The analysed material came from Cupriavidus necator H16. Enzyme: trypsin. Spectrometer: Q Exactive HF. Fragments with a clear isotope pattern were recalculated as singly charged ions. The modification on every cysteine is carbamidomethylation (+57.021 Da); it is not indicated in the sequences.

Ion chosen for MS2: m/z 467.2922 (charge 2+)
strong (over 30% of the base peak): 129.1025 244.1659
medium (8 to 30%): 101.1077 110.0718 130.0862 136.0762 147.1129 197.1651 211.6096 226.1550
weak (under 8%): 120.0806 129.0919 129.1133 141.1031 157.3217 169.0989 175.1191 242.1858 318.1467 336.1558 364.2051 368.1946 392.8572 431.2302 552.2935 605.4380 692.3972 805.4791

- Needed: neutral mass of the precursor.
  932.570 Da, the result of (m/z minus 1.00728) times 2.

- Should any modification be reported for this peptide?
  No reportable modification.

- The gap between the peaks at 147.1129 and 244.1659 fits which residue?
  They sit 97.0530 apart, and that matches proline (P) (residue mass 97.0528).

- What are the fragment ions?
  y1 at 147.1129, y2 at 244.1659, y6 at 692.3972, y7 at 805.4791, b2 at 242.1858, y1-H2O at 129.1025, y1-NH3 at 130.0862, y2-H2O at 226.1550, a1 at 101.1077, int(YAT-H2O) at 318.1467, int(YAT) at 336.1558, imm. Y at 136.0762

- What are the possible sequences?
  KLYATLPK
Chance of being right: 98%

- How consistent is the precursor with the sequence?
  A theoretical m/z of 467.2920 puts the error at +0.4 ppm.

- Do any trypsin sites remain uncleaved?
  1 missed, following K1.

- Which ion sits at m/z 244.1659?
  The peak at m/z 244.1659 comes from y2, that is, the last 2 residues (PK), charge 1+.

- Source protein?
  Hypothetical periplasmic protein (H16_A3248, Q0K6P8), residues 125 to 132.